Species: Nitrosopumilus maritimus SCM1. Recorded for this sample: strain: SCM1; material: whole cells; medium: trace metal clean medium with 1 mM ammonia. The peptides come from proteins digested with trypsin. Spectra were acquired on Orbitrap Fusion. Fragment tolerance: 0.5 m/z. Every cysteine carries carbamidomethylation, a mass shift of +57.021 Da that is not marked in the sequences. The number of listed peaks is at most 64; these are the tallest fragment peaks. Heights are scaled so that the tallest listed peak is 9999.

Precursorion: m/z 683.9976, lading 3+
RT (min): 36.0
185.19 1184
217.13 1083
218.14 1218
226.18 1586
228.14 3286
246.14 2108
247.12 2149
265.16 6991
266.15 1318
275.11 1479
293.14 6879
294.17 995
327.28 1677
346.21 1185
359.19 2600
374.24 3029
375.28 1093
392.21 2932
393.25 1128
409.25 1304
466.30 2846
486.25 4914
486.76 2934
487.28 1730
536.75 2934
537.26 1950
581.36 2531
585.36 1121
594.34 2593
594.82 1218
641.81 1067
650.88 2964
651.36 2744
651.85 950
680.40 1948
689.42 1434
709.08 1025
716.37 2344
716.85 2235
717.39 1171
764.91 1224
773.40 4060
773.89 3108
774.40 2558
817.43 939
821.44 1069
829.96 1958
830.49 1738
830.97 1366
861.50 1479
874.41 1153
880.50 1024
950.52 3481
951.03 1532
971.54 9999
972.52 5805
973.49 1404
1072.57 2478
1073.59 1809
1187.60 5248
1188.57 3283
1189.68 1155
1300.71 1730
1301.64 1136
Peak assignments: a2 = 265.16 | b2-H2O = 275.11 | b2 = 293.14 | b3-H2O = 374.24 | b3-H2O isotope = 375.28 | b3 = 392.21 | y7++ = 409.25 | y4 = 466.30 | y9++ = 486.25 | y10++ = 536.75 | y5 = 581.36 | y11-H2O++ = 585.36 | y11++ = 594.34 | y12++ = 650.88 | y6 = 680.40 | y13++ = 716.37 | y14++ = 773.40 | y7 = 817.43 | y15++ = 829.96 | y8 = 874.41 | a8 = 950.52 | y9 = 971.54 | y9 isotope = 972.52 | y10 = 1072.57 | y10 isotope = 1073.59 | y11 = 1187.60 | y11 isotope = 1188.57 | y12 = 1300.71 | y12 isotope = 1301.64
Ranking:
  EYVINMIDTPGHVDFSGR - 99%
Modified residues: none | Formula: C90H136N24O29S | Precursor error: +4.1 ppm | Backbone bonds with an ion: 13 of 17 | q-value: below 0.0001 | Precursor neutral mass: 2048.971 Da | Residues the ladder does not order: E1-Y2, F15-R18